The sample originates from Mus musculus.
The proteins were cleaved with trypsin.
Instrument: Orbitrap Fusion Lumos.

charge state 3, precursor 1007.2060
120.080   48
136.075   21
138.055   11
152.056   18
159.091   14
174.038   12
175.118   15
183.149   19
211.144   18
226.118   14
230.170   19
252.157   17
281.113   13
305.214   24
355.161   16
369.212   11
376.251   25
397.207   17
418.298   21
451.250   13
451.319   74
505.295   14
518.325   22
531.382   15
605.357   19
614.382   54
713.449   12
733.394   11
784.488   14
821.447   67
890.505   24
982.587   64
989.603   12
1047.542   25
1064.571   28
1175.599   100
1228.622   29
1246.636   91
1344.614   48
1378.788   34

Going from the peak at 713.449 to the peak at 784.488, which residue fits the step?
The separation is 71.039, consistent with alanine (A) at residue mass 71.037.

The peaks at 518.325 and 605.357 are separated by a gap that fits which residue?
It works out to 87.032, which fits serine (S) (residue mass 87.032).

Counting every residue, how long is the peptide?
23 residues in total.

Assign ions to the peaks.
y1 +K[+304.2071] at 451.32; y2 +Y at 614.38; y3 +V at 713.45; y4 +A at 784.49; y6 +PT at 982.59; y10 at 1378.79; b1 +[+304.2071]-A at 376.25; b3 +AA at 518.33; b4 +S at 605.36; b10 at 1344.61; b6-H3PO4 at 821.45; b8-H3PO4 at 1047.54; b9-H3PO4 at 1175.60; b10-H3PO4 at 1246.64; int LP-CO at 183.15; int LP at 211.14; int PEQ at 355.16; int PTAV at 369.21; int PLGE at 397.21; imm. F at 120.08; imm. Y at 136.08; tag ion at 305.21

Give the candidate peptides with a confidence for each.
[+304.2071]-AAASFS[+79.9663]PEQAALLPLGEPTAVYK[+304.2071]
Confidence in the match: near certain, 98%

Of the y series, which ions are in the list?
y1, y2, y3, y4, y6 and y10.

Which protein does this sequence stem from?
Transcription factor SOX-4 (Sox4, Q06831), residues 208 to 230.

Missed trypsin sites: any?
Missed sites: 0.